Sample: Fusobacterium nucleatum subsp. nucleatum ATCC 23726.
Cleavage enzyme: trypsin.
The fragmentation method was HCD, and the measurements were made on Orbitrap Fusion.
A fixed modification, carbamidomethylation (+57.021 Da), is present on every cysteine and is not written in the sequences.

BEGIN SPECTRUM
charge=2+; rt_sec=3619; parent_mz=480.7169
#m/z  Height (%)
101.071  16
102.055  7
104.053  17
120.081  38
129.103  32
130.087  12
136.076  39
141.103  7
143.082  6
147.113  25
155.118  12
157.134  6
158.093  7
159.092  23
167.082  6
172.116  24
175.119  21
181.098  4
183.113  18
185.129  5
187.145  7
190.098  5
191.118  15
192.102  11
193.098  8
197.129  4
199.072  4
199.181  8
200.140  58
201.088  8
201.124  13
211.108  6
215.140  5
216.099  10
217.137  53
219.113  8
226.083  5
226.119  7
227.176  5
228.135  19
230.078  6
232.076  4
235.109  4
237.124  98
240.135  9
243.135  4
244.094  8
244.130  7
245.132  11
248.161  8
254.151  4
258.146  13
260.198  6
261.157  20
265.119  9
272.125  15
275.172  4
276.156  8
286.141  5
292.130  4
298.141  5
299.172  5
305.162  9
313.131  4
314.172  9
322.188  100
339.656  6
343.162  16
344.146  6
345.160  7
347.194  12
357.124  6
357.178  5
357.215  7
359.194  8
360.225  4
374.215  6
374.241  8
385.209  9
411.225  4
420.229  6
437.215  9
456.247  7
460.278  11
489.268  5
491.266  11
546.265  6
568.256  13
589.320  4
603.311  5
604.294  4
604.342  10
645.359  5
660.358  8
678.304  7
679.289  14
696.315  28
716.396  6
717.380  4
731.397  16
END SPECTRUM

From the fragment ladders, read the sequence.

The precursor sits at m/z 480.7169 with charge 2+, so the neutral mass is 959.419 Da.

y series, reading in from the C-terminus, initial value water plus a proton (19.018):
y1 175.119: +156.101 = R
y2 322.188: +147.069 = F
y3 437.215: +115.027 = D
y4 568.256: +131.041 = M
y5 696.315: +128.059 = Q
From the end of the y ladder to the whole peptide (MH+): 264.11 = possibly T + Y (order not shown)

Combined: <264.11>QMDFR. These steps give only the mass of each gap.

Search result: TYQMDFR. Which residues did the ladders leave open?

The gap of 264.11 is TY, calculated 264.111.
Total: 959.417 Da calculated, 959.419 Da from the precursor.

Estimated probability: 0.99
Annotation:
175.119 → y1
322.188 → y2
437.215 → y3
568.256 → y4
696.315 → y5
265.119 → b2
158.093 → y1-NH3
305.162 → y2-NH3
678.304 → y5-H2O
679.289 → y5-NH3
339.656 → y5-H2O^2
237.124 → a2
101.071 → immonium Q
104.053 → immonium M
120.081 → immonium F
136.076 → immonium Y
Looks chimeric with: NLAAELAEK (2+, m/z 479.76): y1 147.113, b2 228.135, y2 276.156, b3 299.172, y3 347.194, y4 460.278, y5 589.320, y6 660.358, y7 731.397